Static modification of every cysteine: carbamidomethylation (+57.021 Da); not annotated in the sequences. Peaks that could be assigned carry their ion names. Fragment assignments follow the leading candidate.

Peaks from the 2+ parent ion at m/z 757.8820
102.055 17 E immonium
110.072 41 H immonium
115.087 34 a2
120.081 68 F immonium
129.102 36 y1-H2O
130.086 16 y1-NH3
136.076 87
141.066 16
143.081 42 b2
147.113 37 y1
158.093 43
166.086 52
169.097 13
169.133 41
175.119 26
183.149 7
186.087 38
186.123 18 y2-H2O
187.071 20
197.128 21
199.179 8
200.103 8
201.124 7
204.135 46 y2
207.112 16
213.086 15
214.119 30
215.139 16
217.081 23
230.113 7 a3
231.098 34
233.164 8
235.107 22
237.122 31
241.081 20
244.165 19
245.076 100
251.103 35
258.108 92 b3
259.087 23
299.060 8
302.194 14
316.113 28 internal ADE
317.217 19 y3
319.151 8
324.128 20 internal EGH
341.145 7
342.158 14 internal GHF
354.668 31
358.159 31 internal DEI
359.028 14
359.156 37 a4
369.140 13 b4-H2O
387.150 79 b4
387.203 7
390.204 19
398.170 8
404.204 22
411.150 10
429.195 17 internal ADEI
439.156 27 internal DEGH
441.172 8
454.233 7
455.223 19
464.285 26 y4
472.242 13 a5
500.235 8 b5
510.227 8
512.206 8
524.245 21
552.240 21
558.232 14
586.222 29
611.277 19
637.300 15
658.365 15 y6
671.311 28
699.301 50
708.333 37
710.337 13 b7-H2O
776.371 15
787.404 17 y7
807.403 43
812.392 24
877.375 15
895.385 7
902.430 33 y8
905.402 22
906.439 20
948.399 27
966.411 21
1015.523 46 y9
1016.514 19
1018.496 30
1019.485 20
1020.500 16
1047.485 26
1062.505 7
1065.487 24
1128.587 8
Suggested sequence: AADEIIDEGHFIGK [fairly high, 90%]
Monoisotopic mass: 1513.7413 Da
Precursor error: +5.4 ppm
Bonds covered: 11 of 13
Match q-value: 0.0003
Protein match: Transketolase-like pyrimidine-binding domain-containing protein (PTTT1_LOCUS10508, A0A8J9SH34)
Position in protein: 470-483
Species: Phaeodactylum tricornutum

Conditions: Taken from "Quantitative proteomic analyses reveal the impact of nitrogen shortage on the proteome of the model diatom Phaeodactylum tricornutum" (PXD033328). The sample is from Phaeodactylum tricornutum. Conditions of this sample: strain: Pt1 CCMP2561; material: cells; time: 7 days. The protease used was trypsin. Run on Q Exactive HF, fragmented with HCD.